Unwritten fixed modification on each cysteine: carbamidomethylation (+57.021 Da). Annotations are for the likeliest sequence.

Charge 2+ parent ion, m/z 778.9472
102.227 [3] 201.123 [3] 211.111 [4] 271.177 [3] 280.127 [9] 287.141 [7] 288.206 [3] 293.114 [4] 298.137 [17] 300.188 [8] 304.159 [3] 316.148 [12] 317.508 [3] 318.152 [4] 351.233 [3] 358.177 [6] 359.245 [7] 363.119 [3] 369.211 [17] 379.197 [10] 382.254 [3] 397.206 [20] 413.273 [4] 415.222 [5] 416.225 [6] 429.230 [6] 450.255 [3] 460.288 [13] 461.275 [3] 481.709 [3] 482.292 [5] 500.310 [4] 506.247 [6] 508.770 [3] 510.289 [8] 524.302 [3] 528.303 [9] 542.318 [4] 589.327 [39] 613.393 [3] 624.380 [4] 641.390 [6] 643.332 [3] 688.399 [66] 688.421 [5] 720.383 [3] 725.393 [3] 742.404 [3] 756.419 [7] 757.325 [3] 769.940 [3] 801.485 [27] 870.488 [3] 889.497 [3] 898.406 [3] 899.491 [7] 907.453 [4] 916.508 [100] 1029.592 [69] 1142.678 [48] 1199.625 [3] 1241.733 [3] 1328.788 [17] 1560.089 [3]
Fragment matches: 288.206 = y2 +LR; 359.245 = y3 +A; 460.288 = y4 +T; 589.327 = y5 +E; 688.399 = y6 +V; 801.485 = y7 +L; 916.508 = y8 +D; 1029.592 = y9 +L; 1142.678 = y10 +L; 1241.733 = y11 +V; 1328.788 = y12 +S; 316.148 = b3 +EVS; 415.222 = b4 +V; 528.303 = b5 +L; 641.390 = b6 +L; 756.419 = b7 +D; 271.177 = y2-NH3; 899.491 = y8-NH3; 211.111 = b2-H2O; 298.137 = b3-H2O; 397.206 = b4-H2O; 510.289 = b5-H2O; 201.123 = a2; 500.310 = a5; 613.393 = a6; 769.940 = precursor-H2O^2; 413.273 = int(SVLL)
Best match: EVSVLLDLVETALR - confident, 99%
Chemical formula: C69H121N17O23
Calculated monoisotopic mass: 1555.8821 Da
Error: -1.5 ppm
Bonds covered: 11 of 13
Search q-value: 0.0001
Neutral mass: 1555.880 Da
Residues whose order the peaks leave open: E1-V2, L13-R14

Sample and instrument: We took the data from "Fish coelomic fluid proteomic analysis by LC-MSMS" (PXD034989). Enzyme used for proteolysis: trypsin. The peptides were measured on timsTOF Pro.